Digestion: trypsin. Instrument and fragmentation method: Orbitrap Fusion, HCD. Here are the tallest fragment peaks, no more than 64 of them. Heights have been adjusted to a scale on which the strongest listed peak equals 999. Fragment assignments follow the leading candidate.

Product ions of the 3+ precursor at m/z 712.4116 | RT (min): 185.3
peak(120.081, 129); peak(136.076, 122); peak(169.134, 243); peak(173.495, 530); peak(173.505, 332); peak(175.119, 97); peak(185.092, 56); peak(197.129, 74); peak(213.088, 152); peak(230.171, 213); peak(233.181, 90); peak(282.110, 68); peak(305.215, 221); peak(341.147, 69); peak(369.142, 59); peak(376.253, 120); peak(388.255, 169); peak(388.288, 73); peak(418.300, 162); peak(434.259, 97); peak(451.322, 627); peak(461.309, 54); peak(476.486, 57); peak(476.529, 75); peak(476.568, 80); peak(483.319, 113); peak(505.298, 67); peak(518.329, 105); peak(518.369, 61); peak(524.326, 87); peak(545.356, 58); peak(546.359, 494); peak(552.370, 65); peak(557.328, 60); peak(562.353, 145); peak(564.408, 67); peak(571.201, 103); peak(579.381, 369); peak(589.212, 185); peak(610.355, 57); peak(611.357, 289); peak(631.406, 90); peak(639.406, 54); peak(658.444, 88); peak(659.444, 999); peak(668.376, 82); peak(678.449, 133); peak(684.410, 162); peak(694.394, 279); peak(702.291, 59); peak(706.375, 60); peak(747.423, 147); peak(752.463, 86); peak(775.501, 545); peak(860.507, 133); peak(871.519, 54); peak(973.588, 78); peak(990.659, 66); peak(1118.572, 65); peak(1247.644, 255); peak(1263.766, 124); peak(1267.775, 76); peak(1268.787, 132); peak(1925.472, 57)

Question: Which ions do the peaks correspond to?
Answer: 451.322 y1, 579.381 y2, 678.449 y3, 775.501 y4, 388.255 y4(2+), 418.300 b1, 546.359 b3, 659.444 b4, 871.519 b6, 1247.644 b10, 562.353 y2-NH3, 518.369 a3, 589.212 internal-PDSSSD, 305.215 whole tag

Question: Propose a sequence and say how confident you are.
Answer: [TMTpro]-LGALPDSSSDLPVQK[TMTpro] - 99%

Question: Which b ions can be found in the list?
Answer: b1, b3, b4, b6 and b10.